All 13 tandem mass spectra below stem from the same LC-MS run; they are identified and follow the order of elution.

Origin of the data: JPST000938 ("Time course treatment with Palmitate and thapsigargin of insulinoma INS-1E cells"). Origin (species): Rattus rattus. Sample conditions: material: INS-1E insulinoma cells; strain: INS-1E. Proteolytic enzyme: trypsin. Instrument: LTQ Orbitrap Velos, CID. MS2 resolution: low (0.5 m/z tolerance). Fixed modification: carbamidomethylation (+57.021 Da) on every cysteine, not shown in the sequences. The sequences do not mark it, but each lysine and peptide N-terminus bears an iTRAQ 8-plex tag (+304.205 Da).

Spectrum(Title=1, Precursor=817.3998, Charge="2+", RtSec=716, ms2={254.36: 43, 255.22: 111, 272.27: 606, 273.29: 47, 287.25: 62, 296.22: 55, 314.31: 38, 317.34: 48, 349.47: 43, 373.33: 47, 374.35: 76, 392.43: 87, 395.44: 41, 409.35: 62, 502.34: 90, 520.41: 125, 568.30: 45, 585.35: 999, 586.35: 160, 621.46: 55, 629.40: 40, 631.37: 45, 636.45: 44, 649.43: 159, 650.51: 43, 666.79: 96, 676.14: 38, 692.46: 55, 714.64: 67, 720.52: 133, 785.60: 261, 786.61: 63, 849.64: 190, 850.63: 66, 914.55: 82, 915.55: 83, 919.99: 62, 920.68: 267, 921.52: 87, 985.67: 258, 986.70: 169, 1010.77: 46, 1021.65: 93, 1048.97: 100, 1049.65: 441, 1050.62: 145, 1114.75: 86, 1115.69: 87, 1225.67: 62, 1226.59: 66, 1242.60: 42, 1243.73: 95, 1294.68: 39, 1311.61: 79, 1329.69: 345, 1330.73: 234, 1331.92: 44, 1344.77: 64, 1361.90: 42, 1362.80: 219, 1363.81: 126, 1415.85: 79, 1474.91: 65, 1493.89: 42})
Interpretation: SQEAEAEPSEPR (prob. 0.99)
PTMs: only the fixed ones; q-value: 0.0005; Source protein: Mannosidase beta like (Manbal, A0A8I5ZL12); Protein positions: 90-101; Residues whose order the peaks leave open: P8-E10, P11-R12
Peak annotations:
272.27 y2
585.35 y5
785.60 y7
914.55 y8
985.67 y9
1114.75 y10
1242.60 y11
392.43 b1
520.41 b2
649.43 b3
720.52 b4
849.64 b5
920.68 b6
1049.65 b7
1362.80 b10
254.36 y2-H2O
255.22 y2-NH3
568.30 y5-NH3
1225.67 y11-NH3
502.34 b2-H2O
631.37 b3-H2O
1344.77 b10-H2O
621.46 a3
692.46 a4
1021.65 a7
586.35 y5 isotope
650.51 b3 isotope
786.61 y7 isotope
850.63 b5 isotope
921.52 b6 isotope
986.70 y9 isotope
1050.62 b7 isotope
1363.81 b10 isotope

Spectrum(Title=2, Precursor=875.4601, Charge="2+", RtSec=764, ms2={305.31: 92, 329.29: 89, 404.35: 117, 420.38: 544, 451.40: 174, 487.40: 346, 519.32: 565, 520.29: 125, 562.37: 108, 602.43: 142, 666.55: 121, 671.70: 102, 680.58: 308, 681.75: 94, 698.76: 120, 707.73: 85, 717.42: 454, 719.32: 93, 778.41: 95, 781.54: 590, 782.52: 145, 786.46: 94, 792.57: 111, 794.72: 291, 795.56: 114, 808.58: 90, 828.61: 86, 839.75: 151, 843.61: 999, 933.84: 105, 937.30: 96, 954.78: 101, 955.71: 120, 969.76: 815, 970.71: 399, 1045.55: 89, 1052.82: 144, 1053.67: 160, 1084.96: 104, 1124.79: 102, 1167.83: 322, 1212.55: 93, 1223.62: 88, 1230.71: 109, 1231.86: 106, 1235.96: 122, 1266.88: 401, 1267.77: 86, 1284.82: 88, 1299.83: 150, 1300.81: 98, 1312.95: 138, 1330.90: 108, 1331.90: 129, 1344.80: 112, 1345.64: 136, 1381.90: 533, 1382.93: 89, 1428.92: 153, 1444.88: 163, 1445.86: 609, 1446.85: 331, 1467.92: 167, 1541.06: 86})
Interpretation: DVM[+15.9949]DSTTTQK (prob. 0.99)
PTMs: oxidation on M3; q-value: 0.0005; Source protein: Pre-mRNA-processing-splicing factor 8 (Prpf8, G3V6H2); Protein positions: 1650-1659; Residues whose order the peaks leave open: S5-T7, T8-Q9
Peak annotations:
451.40 y1
680.58 y3
969.76 y6
1084.96 y7
1330.90 y9
420.38 b1
519.32 b2
666.55 b3
1299.83 b9
781.54 b4 or y4
520.29 b2 isotope
681.75 y3 isotope
970.71 y6 isotope
1300.81 b9 isotope

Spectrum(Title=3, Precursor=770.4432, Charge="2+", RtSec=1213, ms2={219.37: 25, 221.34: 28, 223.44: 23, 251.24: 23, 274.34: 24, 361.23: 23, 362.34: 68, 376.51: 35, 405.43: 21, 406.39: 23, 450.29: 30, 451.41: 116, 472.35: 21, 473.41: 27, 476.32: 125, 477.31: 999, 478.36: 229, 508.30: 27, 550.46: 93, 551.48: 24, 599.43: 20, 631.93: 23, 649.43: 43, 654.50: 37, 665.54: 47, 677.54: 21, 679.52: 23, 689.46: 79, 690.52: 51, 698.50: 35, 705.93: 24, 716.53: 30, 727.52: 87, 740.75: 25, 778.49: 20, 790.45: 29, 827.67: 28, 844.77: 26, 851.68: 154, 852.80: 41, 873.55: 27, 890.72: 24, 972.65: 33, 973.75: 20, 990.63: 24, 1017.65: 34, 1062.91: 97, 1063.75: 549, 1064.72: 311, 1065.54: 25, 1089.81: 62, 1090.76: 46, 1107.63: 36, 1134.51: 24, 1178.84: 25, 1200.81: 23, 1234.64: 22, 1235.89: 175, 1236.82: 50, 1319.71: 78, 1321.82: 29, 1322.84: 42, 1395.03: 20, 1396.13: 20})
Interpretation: GDPDTTVVK (prob. 0.99)
PTMs: only the fixed ones; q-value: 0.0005; Source protein: DNA topoisomerase 2 (Top2b, A0A8I5Y7L4); Protein positions: 1251-1259; Residues whose order the peaks leave open: P3-D4
Peak annotations:
451.41 y1
550.46 y2
649.43 y3
851.68 y5
1063.75 y7
1178.84 y8
362.34 b1
477.31 b2
689.46 b4
790.45 b5
990.63 b7
1089.81 b8
873.55 b6-H2O
972.65 b7-H2O
478.36 b2 isotope
551.48 y2 isotope
852.80 y5 isotope
973.75 b7-H2O isotope
1064.72 y7 isotope
1090.76 b8 isotope

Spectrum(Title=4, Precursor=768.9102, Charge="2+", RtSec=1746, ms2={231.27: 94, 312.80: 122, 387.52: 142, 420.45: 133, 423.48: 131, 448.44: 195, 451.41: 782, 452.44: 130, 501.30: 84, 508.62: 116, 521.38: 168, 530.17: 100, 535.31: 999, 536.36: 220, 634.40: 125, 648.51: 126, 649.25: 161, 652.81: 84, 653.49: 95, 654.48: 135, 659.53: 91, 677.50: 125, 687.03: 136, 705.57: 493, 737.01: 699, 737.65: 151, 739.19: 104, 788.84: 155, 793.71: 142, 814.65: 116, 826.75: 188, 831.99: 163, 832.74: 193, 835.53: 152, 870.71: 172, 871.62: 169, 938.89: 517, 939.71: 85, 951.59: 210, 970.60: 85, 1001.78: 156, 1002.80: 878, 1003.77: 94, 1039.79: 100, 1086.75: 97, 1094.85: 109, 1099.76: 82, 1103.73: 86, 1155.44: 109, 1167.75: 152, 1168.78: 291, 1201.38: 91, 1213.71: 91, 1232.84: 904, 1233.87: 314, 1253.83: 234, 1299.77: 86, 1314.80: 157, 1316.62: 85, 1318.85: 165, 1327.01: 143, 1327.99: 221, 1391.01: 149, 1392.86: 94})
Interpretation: DDGIM[+15.9949]YAK (prob. 0.85)
PTMs: oxidation on M5; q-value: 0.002; Residues whose order the peaks leave open: G3-I4, M5-A7
Peak annotations:
451.41 y1
832.74 y4
1002.80 y6
420.45 b1
535.31 b2
705.57 b4
1086.75 b7
1099.76 y7-H2O
452.44 y1 isotope
536.36 b2 isotope
1003.77 y6 isotope

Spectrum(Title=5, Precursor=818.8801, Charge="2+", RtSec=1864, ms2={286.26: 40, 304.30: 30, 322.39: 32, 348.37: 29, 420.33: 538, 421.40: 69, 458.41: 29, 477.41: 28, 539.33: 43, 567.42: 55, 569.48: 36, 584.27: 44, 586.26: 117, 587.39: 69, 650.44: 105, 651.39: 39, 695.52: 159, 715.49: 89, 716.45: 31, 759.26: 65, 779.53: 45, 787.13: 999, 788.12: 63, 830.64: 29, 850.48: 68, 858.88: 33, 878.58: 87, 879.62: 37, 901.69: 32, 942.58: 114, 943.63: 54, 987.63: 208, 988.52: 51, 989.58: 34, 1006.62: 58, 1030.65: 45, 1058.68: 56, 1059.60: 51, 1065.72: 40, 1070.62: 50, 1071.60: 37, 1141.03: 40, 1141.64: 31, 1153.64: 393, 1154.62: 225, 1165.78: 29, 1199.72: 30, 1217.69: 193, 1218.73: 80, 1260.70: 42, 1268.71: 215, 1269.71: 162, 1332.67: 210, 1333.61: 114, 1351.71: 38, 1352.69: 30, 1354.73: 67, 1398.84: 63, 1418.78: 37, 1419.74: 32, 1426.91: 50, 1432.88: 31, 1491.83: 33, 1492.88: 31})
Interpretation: DFQYEAM[+15.9949]QER (prob. 0.99)
PTMs: oxidation on M7; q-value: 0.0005; Source protein: Tuftelin-interacting protein 11 (Tfip11, Q5U2Y6); Protein positions: 742-751; Residues whose order the peaks leave open: M7-Q8, E9-R10
Peak annotations:
304.30 y2
650.44 y5
779.53 y6
942.58 y7
1070.62 y8
1217.69 y9
420.33 b1
567.42 b2
695.52 b3
987.63 b5
1058.68 b6
286.26 y2-H2O
1199.72 y9-H2O
830.64 a4
1030.65 a6
421.40 b1 isotope
651.39 y5 isotope
943.63 y7 isotope
988.52 b5 isotope
1071.60 y8 isotope
1218.73 y9 isotope

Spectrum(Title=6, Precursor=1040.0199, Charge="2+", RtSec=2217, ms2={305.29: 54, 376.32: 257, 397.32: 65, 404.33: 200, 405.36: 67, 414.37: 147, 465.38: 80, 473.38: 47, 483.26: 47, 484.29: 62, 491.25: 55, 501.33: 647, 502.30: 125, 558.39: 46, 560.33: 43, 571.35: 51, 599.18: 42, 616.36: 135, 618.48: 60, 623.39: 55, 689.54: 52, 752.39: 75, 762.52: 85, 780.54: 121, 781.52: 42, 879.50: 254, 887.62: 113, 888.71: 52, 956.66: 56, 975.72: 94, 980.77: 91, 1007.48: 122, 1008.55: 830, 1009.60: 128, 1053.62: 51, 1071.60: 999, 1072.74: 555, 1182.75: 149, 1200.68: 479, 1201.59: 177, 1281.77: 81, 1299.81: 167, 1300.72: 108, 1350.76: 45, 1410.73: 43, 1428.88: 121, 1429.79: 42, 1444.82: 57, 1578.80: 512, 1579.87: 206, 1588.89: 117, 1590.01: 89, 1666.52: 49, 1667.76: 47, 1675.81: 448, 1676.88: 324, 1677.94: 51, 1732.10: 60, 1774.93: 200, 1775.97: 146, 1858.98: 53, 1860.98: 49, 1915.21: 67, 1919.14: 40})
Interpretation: VSCEVEPSGTIDSPAAR (prob. 0.99)
PTMs: only the fixed ones; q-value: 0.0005; Source protein: RAB2, member RAS oncogene family-like (Ralgdsl2, A0ABZ3NN63); Protein positions: 506-522; Residues whose order the peaks leave open: P7-S8, G9-T10, P14-R17
Peak annotations:
414.37 y4
501.33 y5
616.36 y6
887.62 y9
1071.60 y11
1200.68 y12
1299.81 y13
1428.88 y14
1588.89 y15
1675.81 y16
404.33 b1
491.25 b2
780.54 b4
879.50 b5
1008.55 b6
1350.76 b10
1578.80 b12
397.32 y4-NH3
483.26 y5-H2O
484.29 y5-NH3
956.66 y10-H2O
1053.62 y11-H2O
1281.77 y13-H2O
1410.73 y14-H2O
473.38 b2-H2O
762.52 b4-H2O
376.32 a1
623.39 a3
752.39 a4
405.36 b1 isotope
502.30 y5 isotope
781.52 b4 isotope
888.71 y9 isotope
1009.60 b6 isotope
1072.74 y11 isotope
1201.59 y12 isotope
1300.72 y13 isotope
1429.79 y14 isotope
1579.87 b12 isotope
1590.01 y15 isotope
1676.88 y16 isotope

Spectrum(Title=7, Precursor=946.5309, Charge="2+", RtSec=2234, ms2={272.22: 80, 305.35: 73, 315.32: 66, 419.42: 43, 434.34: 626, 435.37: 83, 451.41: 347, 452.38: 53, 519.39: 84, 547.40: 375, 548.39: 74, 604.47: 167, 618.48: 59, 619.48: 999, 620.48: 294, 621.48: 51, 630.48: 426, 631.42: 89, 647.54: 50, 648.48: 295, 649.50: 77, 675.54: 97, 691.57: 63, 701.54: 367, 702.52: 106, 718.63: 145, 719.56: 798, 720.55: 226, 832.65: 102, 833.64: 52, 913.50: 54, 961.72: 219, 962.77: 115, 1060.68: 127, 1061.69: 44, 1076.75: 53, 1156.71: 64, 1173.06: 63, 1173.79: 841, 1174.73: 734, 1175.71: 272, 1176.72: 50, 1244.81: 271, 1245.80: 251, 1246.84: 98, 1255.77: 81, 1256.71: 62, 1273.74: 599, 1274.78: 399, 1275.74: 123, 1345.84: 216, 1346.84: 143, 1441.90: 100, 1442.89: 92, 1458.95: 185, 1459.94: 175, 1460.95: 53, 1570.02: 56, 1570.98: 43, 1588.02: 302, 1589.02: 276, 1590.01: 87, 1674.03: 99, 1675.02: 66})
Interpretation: ELTAPDENVPAK (prob. 0.99)
PTMs: only the fixed ones; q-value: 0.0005; Source protein: DNA topoisomerase 1 (Top1, Q9WUL0); Protein positions: 606-617; Residues whose order the peaks leave open: P10-A11
Peak annotations:
451.41 y1
619.48 y3
718.63 y4
832.65 y5
961.72 y6
1076.75 y7
1173.79 y8
1244.81 y9
1345.84 y10
1458.95 y11
434.34 b1
547.40 b2
648.48 b3
719.56 b4
1060.68 b7
1273.74 b9
1441.90 b11
630.48 b3-H2O
701.54 b4-H2O
913.50 b6-H2O
1255.77 b9-H2O
519.39 a2
691.57 a4
435.37 b1 isotope
452.38 y1 isotope
548.39 b2 isotope
631.42 b3-H2O isotope
649.50 b3 isotope
702.52 b4-H2O isotope
720.55 b4 isotope
833.64 y5 isotope
962.77 y6 isotope
1061.69 b7 isotope
1245.80 y9 isotope
1274.78 b9 isotope
1346.84 y10 isotope
1442.89 b11 isotope
1459.94 y11 isotope

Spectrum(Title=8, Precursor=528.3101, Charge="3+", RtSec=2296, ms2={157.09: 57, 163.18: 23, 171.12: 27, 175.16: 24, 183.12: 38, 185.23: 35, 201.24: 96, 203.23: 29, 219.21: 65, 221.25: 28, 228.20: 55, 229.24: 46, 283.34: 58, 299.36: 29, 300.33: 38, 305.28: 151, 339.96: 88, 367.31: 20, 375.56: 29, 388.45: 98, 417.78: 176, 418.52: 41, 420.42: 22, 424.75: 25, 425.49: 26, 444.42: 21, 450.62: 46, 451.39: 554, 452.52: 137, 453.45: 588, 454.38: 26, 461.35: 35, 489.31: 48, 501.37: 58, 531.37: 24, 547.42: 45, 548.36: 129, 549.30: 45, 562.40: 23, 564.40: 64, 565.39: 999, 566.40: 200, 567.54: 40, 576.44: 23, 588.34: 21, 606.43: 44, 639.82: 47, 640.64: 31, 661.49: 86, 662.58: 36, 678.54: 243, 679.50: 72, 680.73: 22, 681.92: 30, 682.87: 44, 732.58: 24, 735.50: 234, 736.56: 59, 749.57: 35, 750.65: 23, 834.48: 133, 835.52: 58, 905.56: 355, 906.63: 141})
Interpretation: M[+15.9949]LNAREPK (prob. 0.95)
PTMs: oxidation on M1; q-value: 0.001; Source protein: Vesicle-fusing ATPase (Nsf, Q9QUL6); Protein positions: 276-283; Residues whose order the peaks leave open: M1-L2, N3-E6
Peak annotations:
451.39 y1
548.36 y2
565.39 b2
547.42 b2-H2O
661.49 b3-H2O
452.52 y1 isotope
549.30 y2 isotope
662.58 b3-H2O isotope

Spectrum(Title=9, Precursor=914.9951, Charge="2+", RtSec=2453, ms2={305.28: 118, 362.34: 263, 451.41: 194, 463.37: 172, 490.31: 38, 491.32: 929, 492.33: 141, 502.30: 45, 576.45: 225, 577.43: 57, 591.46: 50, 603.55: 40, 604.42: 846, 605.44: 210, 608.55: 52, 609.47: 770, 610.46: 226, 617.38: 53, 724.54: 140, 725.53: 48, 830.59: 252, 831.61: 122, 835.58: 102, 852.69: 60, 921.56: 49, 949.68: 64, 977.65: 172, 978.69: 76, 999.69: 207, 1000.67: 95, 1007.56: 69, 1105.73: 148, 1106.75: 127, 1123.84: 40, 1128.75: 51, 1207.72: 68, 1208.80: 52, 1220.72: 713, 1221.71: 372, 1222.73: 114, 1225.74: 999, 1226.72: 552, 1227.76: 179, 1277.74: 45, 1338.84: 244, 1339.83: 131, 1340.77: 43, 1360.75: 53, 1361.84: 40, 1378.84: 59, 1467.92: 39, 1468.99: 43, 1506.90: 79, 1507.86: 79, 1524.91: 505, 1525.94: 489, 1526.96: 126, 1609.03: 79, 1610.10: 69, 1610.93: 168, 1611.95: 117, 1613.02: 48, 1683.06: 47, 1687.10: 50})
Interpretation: GELPEFQDGTK (prob. 0.99)
PTMs: only the fixed ones; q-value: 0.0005; Source protein: AH receptor-interacting protein (Aip, Q5FWY5); Protein positions: 23-33; Residues whose order the peaks leave open: none
Peak annotations:
451.41 y1
609.47 y3
724.54 y4
852.69 y5
999.69 y6
1128.75 y7
1225.74 y8
1338.84 y9
1467.92 y10
362.34 b1
491.32 b2
604.42 b3
830.59 b5
977.65 b6
1105.73 b7
1220.72 b8
1277.74 b9
1378.84 b10
591.46 y3-H2O
835.58 y5-NH3
1207.72 y8-H2O
1360.75 b10-H2O
463.37 a2
576.45 a3
949.68 a6
492.33 b2 isotope
605.44 b3 isotope
610.46 y3 isotope
725.53 y4 isotope
831.61 b5 isotope
978.69 b6 isotope
1000.67 y6 isotope
1106.75 b7 isotope
1221.71 b8 isotope
1226.72 y8 isotope
1339.83 y9 isotope
1468.99 y10 isotope

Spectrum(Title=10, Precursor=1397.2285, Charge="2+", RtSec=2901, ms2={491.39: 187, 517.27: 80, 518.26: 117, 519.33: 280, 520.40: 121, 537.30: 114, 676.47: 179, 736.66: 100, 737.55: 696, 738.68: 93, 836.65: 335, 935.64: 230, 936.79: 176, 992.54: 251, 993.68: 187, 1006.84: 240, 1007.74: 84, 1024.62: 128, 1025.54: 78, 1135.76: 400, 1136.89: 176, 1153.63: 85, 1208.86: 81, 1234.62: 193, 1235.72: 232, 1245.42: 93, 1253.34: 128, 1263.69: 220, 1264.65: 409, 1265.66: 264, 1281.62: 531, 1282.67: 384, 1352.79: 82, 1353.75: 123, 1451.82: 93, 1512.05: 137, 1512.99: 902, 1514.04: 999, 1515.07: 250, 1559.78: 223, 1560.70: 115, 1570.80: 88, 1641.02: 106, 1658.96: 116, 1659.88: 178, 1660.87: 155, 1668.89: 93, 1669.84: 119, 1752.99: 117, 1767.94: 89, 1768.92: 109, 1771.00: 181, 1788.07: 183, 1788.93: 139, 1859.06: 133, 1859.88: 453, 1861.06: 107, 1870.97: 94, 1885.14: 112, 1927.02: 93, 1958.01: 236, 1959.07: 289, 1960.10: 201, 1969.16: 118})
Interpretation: KVVAEVYDQERFDNSDLSA (prob. 0.99)
PTMs: only the fixed ones; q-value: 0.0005; Source protein: Poly(U)-binding-splicing factor PUF60 (Puf60, Q9WV25); Protein positions: 546-564; Residues whose order the peaks leave open: Y7-D8, R11-S18
Peak annotations:
1024.62 y9
1153.63 y10
1281.62 y11
1559.78 y13
1658.96 y14
1788.07 y15
1859.06 y16
1958.01 y17
737.55 b1
836.65 b2
935.64 b3
1006.84 b4
1135.76 b5
1234.62 b6
1512.99 b8
1641.02 b9
1352.79 b18 2+
1263.69 y11-H2O
1264.65 y11-NH3
1752.99 b10-NH3
738.68 b1 isotope
936.79 b3 isotope
1007.74 b4 isotope
1025.54 y9 isotope
1136.89 b5 isotope
1265.66 y11-NH3 isotope
1282.67 y11 isotope
1514.04 b8 isotope
1560.70 y13 isotope
1788.93 y15 isotope
1959.07 y17 isotope

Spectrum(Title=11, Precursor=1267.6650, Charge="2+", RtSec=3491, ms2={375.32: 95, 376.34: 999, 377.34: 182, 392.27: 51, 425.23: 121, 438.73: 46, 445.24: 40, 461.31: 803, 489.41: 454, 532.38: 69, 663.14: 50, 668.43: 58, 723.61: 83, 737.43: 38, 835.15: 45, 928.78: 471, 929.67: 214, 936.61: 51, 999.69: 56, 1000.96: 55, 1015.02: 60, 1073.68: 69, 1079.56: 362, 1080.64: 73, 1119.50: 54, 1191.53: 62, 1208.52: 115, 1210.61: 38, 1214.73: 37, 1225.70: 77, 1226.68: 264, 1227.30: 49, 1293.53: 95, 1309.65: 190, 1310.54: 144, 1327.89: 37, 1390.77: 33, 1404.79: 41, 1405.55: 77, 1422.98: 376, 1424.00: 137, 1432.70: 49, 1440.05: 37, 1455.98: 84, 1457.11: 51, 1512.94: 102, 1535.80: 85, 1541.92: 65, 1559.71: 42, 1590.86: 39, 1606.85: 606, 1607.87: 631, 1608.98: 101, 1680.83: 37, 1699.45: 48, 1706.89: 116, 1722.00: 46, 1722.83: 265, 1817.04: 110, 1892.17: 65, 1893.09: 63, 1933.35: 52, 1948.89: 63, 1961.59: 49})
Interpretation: ALPGGLDAIITEGGENFSQGQR (prob. 0.99)
PTMs: only the fixed ones; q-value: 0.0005; Source protein: ATP-binding cassette sub-family C member 8 (Abcc8, Q09429); Protein positions: 1466-1487; Residues whose order the peaks leave open: G4-L6, G14-R22
Peak annotations:
1079.56 y10
1208.52 y11
1309.65 y12
1422.98 y13
1535.80 y14
1606.85 y15
1722.00 y16
1948.89 y19
376.34 b1
489.41 b2
928.78 b7
999.69 b8
1225.70 b10
1455.98 b12
1512.94 b13
1191.53 y11-NH3
1404.79 y13-H2O
1817.04 y17-H2O
461.31 a2
1541.92 a14
377.34 b1 isotope
929.67 b7 isotope
1080.64 y10 isotope
1310.54 y12 isotope
1424.00 y13 isotope
1457.11 b12 isotope
1607.87 y15 isotope

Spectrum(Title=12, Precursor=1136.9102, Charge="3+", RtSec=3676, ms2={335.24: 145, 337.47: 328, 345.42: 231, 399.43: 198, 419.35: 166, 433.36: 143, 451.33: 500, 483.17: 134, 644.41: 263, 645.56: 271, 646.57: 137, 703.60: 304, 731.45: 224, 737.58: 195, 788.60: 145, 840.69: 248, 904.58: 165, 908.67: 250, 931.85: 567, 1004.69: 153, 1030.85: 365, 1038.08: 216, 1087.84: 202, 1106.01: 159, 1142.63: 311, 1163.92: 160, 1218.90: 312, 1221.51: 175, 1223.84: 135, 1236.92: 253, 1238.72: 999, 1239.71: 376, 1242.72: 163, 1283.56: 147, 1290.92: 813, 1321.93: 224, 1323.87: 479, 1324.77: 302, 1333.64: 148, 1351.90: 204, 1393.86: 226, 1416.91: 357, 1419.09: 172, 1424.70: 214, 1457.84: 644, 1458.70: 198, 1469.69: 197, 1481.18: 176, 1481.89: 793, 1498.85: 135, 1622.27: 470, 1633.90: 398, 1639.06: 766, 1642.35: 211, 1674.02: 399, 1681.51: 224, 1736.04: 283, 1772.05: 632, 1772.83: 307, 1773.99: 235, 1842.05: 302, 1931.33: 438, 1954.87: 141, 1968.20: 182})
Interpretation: M[+15.9949]GVEAVM[+15.9949]ALLEGTPDTPACVVSLSGNQAVR (prob. 0.90)
PTMs: oxidation on M1 and oxidation on M7; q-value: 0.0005; Source protein: ATP-dependent 6-phosphofructokinase (Pfkm, A0A0G2KBC7); Protein positions: 387-416; Residues whose order the peaks leave open: M1-E4, A5-A8, G12-T13, D15-T16, P17-A18, C19-V20, G25-Q27, A28-R30
Peak annotations:
345.42 y3
644.41 y6
731.45 y7
931.85 y9
1030.85 y10
645.56 y12 2+
1457.84 y14
1674.02 y16
1142.63 y22 2+
737.58 b4
1238.72 b9
1351.90 b10
1481.18 b11
1639.06 b13
1736.04 b14
1283.56 b22 2+
1239.71 b9 isotope
1458.70 y14 isotope

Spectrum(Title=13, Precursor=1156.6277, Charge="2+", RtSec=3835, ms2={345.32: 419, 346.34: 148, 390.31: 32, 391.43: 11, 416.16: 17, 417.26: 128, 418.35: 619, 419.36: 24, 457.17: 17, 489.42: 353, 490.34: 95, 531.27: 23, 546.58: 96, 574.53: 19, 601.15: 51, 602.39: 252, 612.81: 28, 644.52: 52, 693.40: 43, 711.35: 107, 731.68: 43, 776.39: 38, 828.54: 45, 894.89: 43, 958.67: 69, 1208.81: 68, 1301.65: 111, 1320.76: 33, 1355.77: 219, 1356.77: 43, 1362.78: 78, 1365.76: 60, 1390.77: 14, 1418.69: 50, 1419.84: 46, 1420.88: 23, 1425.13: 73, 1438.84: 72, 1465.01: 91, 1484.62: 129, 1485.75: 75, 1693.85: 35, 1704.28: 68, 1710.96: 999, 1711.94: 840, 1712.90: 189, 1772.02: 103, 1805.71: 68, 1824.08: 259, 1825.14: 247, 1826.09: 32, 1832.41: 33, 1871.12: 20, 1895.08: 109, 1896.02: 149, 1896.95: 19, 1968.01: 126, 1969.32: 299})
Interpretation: IALPEEFSQVYSLADGIR (prob. 0.99)
PTMs: only the fixed ones; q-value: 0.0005; Residues whose order the peaks leave open: P4-E5, S8-V10, A14-D15, G16-R18
Peak annotations:
345.32 y3
531.27 y5
644.52 y6
731.68 y7
1208.81 y11
1355.77 y12
1484.62 y13
1710.96 y15
1824.08 y16
1895.08 y17
418.35 b1
489.42 b2
602.39 b3
828.54 b5
1418.69 b10
1968.01 b15
1693.85 y15-NH3
1301.65 b9-H2O
390.31 a1
574.53 a3
419.36 b1 isotope
490.34 b2 isotope
1356.77 y12 isotope
1419.84 b10 isotope
1485.75 y13 isotope
1711.94 y15 isotope
1825.14 y16 isotope
1896.02 y17 isotope